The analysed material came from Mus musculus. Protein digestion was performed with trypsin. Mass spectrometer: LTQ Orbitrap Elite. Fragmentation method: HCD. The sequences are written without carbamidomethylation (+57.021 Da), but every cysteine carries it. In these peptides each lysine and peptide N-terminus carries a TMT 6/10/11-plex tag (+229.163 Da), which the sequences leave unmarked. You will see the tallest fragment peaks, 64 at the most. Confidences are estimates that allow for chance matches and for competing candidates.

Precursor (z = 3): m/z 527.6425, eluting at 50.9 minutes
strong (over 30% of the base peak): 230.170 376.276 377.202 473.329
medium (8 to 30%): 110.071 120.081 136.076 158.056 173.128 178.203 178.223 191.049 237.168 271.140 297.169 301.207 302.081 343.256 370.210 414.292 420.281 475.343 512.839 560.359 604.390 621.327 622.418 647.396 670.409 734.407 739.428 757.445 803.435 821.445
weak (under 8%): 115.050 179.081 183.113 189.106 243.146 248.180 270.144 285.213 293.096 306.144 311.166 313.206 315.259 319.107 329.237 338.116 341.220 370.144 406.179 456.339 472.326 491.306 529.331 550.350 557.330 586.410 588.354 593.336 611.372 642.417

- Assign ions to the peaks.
  376.276	y(1)
473.329	y(2)
237.168	y(2)^2
560.359	y(3)
647.396	y(4)
377.202	b(1)
621.327	b(3)
734.407	b(4)
821.445	b(5)
557.330	b(3)-CH4SO
670.409	b(4)-CH4SO
757.445	b(5)-CH4SO
803.435	b(5)-H2O
593.336	a(3)
120.081	imm F
230.170	tag ion

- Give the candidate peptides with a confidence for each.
  M(ox)PFLSISSPK (very high)

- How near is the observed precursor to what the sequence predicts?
  The m/z should be 527.6423 in theory, so the error is +0.5 ppm.

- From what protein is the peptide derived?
  AHNAK nucleoprotein (Ahnak, E9Q616), residues 3133 to 3142.